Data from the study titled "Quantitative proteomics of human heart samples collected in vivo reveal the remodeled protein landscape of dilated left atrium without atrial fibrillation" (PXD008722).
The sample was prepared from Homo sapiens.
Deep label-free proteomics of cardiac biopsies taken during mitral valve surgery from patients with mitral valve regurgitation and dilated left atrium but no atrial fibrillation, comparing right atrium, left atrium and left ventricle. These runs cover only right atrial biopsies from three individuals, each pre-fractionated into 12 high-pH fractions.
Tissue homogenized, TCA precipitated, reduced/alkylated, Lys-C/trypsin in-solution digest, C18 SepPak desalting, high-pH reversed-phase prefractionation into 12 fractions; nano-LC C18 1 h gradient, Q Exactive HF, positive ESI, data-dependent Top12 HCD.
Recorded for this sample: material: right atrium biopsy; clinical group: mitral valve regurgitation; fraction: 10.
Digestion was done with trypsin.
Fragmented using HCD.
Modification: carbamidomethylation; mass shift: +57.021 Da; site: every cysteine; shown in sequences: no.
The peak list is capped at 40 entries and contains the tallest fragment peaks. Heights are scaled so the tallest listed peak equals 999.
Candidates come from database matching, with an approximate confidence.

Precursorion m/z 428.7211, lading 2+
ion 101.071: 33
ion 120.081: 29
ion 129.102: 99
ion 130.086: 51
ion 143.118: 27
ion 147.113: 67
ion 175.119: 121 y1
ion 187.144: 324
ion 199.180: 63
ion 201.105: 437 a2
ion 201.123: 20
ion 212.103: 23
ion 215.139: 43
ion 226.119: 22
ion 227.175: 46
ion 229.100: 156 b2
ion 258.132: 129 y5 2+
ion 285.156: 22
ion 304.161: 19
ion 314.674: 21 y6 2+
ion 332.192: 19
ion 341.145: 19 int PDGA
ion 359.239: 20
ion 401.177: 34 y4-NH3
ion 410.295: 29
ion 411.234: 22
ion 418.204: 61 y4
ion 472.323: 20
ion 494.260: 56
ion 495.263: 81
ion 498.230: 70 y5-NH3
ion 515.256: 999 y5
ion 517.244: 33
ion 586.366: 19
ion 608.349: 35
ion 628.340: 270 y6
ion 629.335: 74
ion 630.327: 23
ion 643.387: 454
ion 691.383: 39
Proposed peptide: MPLPDGAR (prob. 0.98)
Modified residues: none
Formula: C36H61N11O11S
Calculated mass: 855.4273 Da
Error: +0.4 ppm
Matched intensity: 56%
Bond coverage: 4 of 7
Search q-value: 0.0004
Measured neutral mass: 855.428 Da
Stretches of unproven order: M1-P2, D5-A7